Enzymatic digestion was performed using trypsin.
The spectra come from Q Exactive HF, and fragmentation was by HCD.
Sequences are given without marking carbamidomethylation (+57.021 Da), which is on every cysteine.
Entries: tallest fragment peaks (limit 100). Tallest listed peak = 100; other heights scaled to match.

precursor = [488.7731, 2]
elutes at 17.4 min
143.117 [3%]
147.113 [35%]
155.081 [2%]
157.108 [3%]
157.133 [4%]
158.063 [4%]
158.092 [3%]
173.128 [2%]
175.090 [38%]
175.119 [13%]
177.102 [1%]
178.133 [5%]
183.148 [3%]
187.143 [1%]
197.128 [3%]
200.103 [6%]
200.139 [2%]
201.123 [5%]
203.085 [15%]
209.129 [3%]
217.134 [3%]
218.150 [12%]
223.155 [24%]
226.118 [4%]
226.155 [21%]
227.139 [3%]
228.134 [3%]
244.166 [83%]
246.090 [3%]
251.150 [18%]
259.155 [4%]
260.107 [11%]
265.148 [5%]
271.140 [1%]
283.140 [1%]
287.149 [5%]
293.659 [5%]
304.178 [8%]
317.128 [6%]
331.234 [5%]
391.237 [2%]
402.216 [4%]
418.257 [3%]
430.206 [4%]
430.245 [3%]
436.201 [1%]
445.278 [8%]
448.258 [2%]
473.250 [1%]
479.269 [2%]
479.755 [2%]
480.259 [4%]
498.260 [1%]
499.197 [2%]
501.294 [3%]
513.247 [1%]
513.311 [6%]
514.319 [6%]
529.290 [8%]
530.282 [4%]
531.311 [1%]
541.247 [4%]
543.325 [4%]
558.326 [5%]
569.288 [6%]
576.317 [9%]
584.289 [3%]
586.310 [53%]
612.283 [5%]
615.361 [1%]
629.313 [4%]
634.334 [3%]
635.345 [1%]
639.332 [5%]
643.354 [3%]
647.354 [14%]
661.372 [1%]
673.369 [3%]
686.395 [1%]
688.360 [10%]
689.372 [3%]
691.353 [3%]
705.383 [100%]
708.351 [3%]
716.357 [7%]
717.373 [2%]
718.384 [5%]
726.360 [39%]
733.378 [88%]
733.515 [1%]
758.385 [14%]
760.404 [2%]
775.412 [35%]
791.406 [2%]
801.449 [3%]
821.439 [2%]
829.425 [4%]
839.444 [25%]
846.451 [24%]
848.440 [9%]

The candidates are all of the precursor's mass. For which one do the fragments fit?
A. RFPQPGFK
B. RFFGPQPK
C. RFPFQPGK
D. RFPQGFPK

Option D. b and y ion matches: 7 for A, 5 for B, 4 for C and 12 for D.

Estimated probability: 99%
Ions assigned: 147.113 (y1), 226.155 (y2-H2O), 227.139 (y2-NH3), 244.166 (y2), 265.148 (b4²⁺), 283.140 (int(PQG)), 287.149 (b2-NH3), 293.659 (b5²⁺), 304.178 (b2), 391.237 (y3), 430.245 (y4-H2O), 448.258 (y4), 480.259 (prec-NH3²⁺), 501.294 (a4), 529.290 (b4), 569.288 (b5-NH3), 576.317 (y5), 586.310 (b5), 673.369 (y6), 705.383 (a6), 716.357 (b6-NH3), 733.378 (b6)
Likely interfering peptide: MAGAAMNLAK/2 at m/z 489.25, with 203.085 (b2), 218.150 (y2), 260.107 (b3), 331.234 (y3), 445.278 (y4), 647.354 (y6), 775.412 (y8), 846.451 (y9)